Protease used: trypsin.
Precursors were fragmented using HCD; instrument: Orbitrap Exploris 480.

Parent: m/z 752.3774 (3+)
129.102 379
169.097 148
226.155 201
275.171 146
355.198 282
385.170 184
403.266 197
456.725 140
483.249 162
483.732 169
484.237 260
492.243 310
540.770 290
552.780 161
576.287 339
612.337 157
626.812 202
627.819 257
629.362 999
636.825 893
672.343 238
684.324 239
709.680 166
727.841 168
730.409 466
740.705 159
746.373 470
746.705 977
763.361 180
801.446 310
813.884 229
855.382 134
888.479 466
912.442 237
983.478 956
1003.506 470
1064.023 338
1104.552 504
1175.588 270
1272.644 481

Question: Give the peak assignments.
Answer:
y2+	275.171
y3+	403.266
y5+	629.362
y6+	730.409
y7+	801.446
y8+	888.479
y9+	1003.506
y10+	1104.552
y10++	552.780
y11+	1175.588
y12+	1272.644
y12++	636.825
y13++	672.343
y20++	1064.023
y20+++	709.680
b2+	226.155
b3+	355.198
b4+	484.237
b5+	612.337
b8+	912.442
b8++	456.725
b9+	983.478
b9++	492.243
b10++	540.770
b11++	576.287
b12++	626.812
b13++	684.324
b14++	727.841
b15++	763.361
b16++	813.884
y1-H2O+	129.102
y12-H2O++	627.819
b3-H2O++	169.097
b9-NH3++	483.732
prec-H2O+++	746.373
prec-NH3+++	746.705
int(PATD)	385.170

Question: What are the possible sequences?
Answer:
1. KPEEKGQDAPATDSATPEKQK (confident, 99%)